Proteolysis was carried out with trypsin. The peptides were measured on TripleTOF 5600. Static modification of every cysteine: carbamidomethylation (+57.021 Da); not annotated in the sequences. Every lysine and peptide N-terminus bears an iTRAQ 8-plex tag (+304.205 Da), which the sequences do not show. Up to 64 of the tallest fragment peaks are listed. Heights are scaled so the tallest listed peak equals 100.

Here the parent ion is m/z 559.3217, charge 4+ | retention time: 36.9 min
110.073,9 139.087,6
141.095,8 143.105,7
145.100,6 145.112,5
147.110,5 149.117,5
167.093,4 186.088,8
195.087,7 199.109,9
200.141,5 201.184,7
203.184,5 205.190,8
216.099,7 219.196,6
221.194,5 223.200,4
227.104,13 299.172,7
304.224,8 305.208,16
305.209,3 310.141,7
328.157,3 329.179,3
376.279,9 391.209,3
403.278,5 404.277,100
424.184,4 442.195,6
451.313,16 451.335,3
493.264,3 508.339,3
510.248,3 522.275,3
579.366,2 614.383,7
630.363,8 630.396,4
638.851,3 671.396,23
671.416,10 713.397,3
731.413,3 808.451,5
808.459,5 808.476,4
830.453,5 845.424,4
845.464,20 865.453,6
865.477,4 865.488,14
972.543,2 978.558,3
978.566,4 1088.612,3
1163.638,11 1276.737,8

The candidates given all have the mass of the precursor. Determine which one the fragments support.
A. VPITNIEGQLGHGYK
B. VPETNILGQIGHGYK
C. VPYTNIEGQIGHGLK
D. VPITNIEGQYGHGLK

B
b and y ions with a match: 8 for A, 11 for B, 2 for C and 4 for D.

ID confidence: 99%
Assignments: 404.277 b1, 671.396 y3, 845.464 b5, 451.313 y1, 865.488 y5, 1163.638 y8, 376.279 a1, 110.073 imm(H), 630.363 y9-NH3++, 186.088 int GQ, 1276.737 y9, 216.099 int TN, 195.087 int GH, 614.383 y2, 299.172 int LGQ, 442.195 int PETN, 808.459 y4, 167.093 int GH-CO, 978.566 y6, 731.413 b4, 329.179 int TNI